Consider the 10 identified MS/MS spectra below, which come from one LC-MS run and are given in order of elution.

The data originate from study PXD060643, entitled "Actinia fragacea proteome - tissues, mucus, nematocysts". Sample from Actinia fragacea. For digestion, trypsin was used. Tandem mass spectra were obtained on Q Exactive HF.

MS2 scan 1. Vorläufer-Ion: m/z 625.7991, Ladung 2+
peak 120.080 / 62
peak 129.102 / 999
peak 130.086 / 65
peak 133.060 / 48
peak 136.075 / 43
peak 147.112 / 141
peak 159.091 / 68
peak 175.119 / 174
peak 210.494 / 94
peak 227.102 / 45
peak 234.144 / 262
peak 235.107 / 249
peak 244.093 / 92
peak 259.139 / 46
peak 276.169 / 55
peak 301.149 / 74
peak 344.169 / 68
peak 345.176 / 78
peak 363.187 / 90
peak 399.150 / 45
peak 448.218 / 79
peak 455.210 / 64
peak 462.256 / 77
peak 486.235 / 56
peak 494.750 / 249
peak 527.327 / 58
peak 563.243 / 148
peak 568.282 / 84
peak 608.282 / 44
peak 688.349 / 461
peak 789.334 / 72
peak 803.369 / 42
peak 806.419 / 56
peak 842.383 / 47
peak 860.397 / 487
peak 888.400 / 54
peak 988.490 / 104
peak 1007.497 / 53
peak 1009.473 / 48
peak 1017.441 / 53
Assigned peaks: 147.112: y1 +K | 234.144: y2 +S | 363.187: y3 +E | 462.256: y4 +V | 688.349: y6 +PE | 803.369: y7 +D | 860.397: y8 +G | 988.490: y9 +K | 494.750: y9^2+ | 568.282: y10^2+ +F | 448.218: b4 | 563.243: b5 +D | 789.334: b7 +PE | 888.400: b8 +V | 1017.441: b9 +E | 129.102: y1-18 | 130.086: y1-17 | 345.176: y3-18 | 842.383: y8-18 | 486.235: y9-17^2+ | 235.107: a2 | 227.102: PE internal | 276.169: FK internal | 301.149: KGD internal | 399.150: GDPE internal | 455.210: PEVE internal | 120.080: immonium F
Top hit: DFKGDPEVESK (prob. 99%)
Intensity explained: 83%

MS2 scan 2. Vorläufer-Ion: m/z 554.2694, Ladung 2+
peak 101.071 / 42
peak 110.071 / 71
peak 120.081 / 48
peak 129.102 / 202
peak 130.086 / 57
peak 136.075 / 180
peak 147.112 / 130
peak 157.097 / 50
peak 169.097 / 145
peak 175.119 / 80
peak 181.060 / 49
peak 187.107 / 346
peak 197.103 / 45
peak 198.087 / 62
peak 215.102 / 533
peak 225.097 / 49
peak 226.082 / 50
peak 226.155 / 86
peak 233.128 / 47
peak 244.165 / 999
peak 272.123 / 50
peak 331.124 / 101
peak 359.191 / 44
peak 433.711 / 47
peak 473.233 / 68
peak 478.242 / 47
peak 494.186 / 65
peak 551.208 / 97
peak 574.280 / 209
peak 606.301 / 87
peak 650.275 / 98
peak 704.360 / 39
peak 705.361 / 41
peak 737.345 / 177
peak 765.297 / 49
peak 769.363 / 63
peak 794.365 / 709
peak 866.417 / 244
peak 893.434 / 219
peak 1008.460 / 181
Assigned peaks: 147.112: y1 +K | 244.165: y2 +P | 359.191: y3 +D | 473.233: y4 +N | 574.280: y5 +T | 737.345: y6 +Y | 794.365: y7 +G | 893.434: y8 +V | 1008.460: y9 +D | 215.102: b2 +VD | 129.102: y1-18 | 130.086: y1-17 | 226.155: y2-18 | 187.107: a2 | 157.097: VG internal | 272.123: DVG internal | 331.124: TND internal | 494.186: YTND internal | 136.075: immonium Y
Top hit: VDVGYTNDPK (prob. 99%)
Intensity explained: 75%

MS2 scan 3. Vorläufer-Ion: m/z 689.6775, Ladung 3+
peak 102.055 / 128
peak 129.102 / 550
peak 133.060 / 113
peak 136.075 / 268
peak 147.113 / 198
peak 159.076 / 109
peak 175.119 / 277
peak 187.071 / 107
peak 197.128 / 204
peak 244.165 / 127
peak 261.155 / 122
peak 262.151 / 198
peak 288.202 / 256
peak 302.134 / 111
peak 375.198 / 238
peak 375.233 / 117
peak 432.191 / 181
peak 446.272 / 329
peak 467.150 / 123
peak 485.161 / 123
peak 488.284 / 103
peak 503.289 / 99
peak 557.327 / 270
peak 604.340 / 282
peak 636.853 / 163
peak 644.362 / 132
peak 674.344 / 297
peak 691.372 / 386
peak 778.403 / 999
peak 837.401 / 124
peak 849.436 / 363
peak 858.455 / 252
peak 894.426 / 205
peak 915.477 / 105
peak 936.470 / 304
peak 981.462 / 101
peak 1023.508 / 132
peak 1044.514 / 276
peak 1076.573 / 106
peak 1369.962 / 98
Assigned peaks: 175.119: y1 +R | 262.151: y2 +S | 375.233: y3 +L | 503.289: y4 +Q | 604.340: y5 +T | 691.372: y6 +S | 778.403: y7 +S | 849.436: y8 +A | 936.470: y9 +S | 1023.508: y10 +S | 557.327: b5 | 644.362: b6 +S | 858.455: b8 +VD | 915.477: b9 +G | 1044.514: b10 +E | 674.344: y6-17 | 894.426: b18-18^2+ | 159.076: SA internal | 187.071: GE internal | 302.134: SVD internal | 102.055: immonium E
Top hit: KVTDISVDGESSASSTQLSR (prob. 99%)
Intensity explained: 59%

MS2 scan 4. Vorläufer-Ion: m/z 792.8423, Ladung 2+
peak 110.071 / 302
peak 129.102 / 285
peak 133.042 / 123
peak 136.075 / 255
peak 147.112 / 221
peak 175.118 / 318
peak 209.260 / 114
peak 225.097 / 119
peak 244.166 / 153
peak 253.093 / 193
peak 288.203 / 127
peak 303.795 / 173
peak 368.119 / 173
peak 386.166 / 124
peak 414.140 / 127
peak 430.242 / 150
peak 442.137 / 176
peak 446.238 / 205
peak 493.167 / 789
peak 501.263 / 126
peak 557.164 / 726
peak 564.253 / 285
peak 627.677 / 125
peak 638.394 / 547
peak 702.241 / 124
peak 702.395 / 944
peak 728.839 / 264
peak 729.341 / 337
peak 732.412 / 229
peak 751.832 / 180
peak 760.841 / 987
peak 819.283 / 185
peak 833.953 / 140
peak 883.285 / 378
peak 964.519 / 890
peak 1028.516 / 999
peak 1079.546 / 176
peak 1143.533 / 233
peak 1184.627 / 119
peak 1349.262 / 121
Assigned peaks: 175.118: y1 +R | 288.203: y2 +L | 702.395: y6 | 1028.516: y9 +PND | 1143.533: y10 +D | 442.137: b3 +(ac)-M(ox)DH | 557.164: b4 +D | 883.285: b7 +PND | 638.394: y6-64 | 964.519: y9-64 | 1079.546: y10-64 | 493.167: b4-64 | 819.283: b7-64 | 414.140: a3 | 760.841: precursor-64^2+ | 368.119: DHD internal | 110.071: immonium H
Top hit: (ac)-M(ox)DHDPNDPVAM(ox)LR (prob. 90%)
Intensity explained: 66%

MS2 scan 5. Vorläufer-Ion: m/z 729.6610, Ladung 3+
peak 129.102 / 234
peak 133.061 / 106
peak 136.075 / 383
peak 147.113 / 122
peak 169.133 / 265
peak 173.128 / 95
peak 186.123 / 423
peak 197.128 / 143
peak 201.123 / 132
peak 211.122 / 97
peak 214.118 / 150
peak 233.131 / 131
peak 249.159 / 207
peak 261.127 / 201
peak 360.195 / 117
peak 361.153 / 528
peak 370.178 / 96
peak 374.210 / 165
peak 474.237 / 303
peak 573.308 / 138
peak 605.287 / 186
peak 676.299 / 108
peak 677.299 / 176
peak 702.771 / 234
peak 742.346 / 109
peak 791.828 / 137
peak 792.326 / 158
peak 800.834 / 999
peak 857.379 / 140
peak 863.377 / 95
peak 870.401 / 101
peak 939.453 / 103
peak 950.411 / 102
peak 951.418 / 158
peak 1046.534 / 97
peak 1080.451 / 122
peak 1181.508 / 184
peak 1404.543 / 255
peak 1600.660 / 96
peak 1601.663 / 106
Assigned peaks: 147.113: y1 +K | 605.287: y5 | 742.346: y6 +H | 870.401: y8 +GA | 1404.543: y13 | 702.771: y13^2+ | 1600.660: y15 +PV | 800.834: y15^2+ | 857.379: y16^2+ +L | 214.118: b2 +NV | 361.153: b3 +M(ox) | 474.237: b4 +L | 129.102: y1-18 | 791.828: y15-18^2+ | 792.326: y15-17^2+ | 186.123: a2 | 169.133: PV-28 internal | 197.128: PV internal | 233.131: M(ox)L-28 internal | 261.127: M(ox)L internal | 360.195: VM(ox)L internal | 374.210: M(ox)LL internal | 1601.663: y15 13C
Top hit: NVM(ox)LLPVGSC(cam)DDGAHSQNEK (prob. 90%)
Intensity explained: 69%

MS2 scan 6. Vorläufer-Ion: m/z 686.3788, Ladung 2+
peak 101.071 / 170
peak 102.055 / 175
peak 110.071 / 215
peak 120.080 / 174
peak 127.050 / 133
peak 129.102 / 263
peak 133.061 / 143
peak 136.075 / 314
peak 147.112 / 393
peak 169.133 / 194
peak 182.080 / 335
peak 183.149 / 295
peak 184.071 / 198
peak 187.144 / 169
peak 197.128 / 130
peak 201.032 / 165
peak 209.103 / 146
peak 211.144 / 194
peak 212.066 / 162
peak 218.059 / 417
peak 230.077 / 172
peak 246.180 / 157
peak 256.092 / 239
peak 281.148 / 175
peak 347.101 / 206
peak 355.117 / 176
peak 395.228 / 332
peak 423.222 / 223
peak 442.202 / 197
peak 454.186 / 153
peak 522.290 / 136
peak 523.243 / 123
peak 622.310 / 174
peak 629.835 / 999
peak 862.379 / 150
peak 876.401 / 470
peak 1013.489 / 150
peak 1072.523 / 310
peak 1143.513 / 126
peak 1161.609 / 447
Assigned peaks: 147.112: y1 +K | 246.180: y2 +V | 1161.609: y10 | 629.835: y11^2+ +P | 211.144: b2 +IP | 129.102: y1-18 | 183.149: a2 | 101.071: immonium Q | 102.055: immonium E | 136.075: immonium Y
Top hit: IPPVQEAVYEVK (prob. 90%)
Intensity explained: 36%

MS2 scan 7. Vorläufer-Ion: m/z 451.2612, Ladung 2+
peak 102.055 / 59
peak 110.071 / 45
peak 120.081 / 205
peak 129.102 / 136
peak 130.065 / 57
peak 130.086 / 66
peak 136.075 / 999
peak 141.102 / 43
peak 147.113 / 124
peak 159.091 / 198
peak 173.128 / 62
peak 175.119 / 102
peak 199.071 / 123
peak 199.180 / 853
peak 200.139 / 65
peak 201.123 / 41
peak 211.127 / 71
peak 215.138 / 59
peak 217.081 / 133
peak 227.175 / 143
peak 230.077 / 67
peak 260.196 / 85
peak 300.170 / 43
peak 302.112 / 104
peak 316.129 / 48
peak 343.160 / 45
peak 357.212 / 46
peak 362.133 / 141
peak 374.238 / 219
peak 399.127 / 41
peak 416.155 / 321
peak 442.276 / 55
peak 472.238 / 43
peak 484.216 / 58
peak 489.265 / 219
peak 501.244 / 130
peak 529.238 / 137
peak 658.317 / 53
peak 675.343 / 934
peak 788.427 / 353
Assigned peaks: 147.113: y1 +K | 260.196: y2 +I | 374.238: y3 +N | 489.265: y4 +D | 675.343: y5 +W | 788.427: y6 +L | 227.175: b2 +IL | 129.102: y1-18 | 130.086: y1-17 | 357.212: y3-17 | 472.238: y4-17 | 658.317: y5-17 | 199.180: a2 | 230.077: DN internal | 300.170: LW internal | 302.112: WD internal | 343.160: DNI internal | 416.155: WDN internal | 529.238: LWDN internal | 159.091: immonium W
Top hit: ILWDNIK (prob. 99%)
Intensity explained: 62%

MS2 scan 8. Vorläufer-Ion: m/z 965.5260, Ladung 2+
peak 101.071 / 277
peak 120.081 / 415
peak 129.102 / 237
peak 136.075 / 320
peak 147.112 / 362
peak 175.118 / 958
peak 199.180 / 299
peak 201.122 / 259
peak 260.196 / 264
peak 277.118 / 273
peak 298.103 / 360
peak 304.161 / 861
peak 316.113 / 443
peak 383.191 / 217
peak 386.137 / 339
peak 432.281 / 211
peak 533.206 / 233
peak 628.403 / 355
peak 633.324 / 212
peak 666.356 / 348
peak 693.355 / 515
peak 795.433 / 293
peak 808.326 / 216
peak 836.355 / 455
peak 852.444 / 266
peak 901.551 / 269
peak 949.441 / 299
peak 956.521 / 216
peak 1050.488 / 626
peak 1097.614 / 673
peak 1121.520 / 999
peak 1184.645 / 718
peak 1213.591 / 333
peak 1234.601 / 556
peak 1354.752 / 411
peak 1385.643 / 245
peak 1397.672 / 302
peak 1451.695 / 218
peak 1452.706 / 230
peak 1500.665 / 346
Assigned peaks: 147.112: y1 +K | 260.196: y2 +I | 432.281: y4 +AT | 628.403: y6 +PV | 1097.614: y10 | 1184.645: y11 +S | 1354.752: y13 +GI | 852.444: y16^2+ +DSF | 633.324: b6 | 129.102: y1-18 | 199.180: a2 | 956.521: precursor-18^2+ | 120.081: immonium F
Top hit: LLDSFGISPKDEPVATIK (prob. 99%)
Intensity explained: 30%

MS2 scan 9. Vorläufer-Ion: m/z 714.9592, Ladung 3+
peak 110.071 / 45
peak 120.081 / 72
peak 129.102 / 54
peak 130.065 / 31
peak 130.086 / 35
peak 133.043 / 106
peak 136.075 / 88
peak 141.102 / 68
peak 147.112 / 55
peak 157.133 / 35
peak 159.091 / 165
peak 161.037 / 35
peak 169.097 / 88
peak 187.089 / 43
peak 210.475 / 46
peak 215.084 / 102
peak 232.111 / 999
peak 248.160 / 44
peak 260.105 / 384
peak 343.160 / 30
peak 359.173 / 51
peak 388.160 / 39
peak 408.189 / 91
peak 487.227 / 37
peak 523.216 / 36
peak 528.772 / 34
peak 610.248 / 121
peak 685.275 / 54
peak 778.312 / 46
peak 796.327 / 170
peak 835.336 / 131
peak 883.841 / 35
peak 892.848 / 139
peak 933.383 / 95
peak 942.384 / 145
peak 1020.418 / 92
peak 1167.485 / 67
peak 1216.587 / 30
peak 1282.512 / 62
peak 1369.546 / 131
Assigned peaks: 147.112: y1 +K | 248.160: y2 +T | 408.189: y3 +C(cam) | 523.216: y4 +D | 610.248: y5 +S | 796.327: y6 +W | 933.383: y7 +H | 1020.418: y8 +S | 1167.485: y9 +F | 1282.512: y10 +D | 1369.546: y11 +S | 685.275: y11^2+ | 778.312: y12^2+ +W | 835.336: y14^2+ +GG | 892.848: y15^2+ +D | 942.384: y16^2+ +V | 260.105: b2 +C(cam)V | 359.173: b3 +V | 129.102: y1-18 | 130.086: y1-17 | 883.841: y15-18^2+ | 133.043: a1 | 232.111: a2 | 388.160: GGWS internal | 110.071: immonium H | 120.081: immonium F | 159.091: immonium W
Top hit: C(cam)VVDGGWSDFSHWSDC(cam)TK (prob. 99%)
Intensity explained: 84%

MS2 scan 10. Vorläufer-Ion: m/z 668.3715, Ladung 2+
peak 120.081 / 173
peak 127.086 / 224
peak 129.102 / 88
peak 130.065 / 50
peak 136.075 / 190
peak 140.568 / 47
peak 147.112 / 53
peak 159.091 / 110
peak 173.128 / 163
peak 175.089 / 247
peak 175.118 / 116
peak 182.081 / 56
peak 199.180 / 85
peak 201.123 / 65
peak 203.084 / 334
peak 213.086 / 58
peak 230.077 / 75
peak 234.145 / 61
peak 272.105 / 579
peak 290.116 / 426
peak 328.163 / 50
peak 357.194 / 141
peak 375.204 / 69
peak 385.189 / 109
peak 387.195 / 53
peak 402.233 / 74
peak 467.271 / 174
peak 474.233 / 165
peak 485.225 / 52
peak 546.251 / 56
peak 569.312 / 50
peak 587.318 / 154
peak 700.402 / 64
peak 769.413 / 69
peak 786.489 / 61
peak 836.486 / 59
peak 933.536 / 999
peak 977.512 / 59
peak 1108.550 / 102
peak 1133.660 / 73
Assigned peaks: 147.112: y1 +K | 234.145: y2 +S | 836.486: y7 | 933.536: y8 +P | 467.271: y8^2+ | 1133.660: y10 +SI | 203.084: b2 +AM | 290.116: b3 +S | 129.102: y1-18 | 272.105: b3-18 | 385.189: b4-18 | 175.089: a2 | 173.128: SI-28 internal | 201.123: SI internal | 474.233: PTFQ internal | 587.318: PTFQL internal | 700.402: PTFQLL internal | 120.081: immonium F
Top hit: AMSIPTFQLLSK (prob. 99%)
Intensity explained: 68%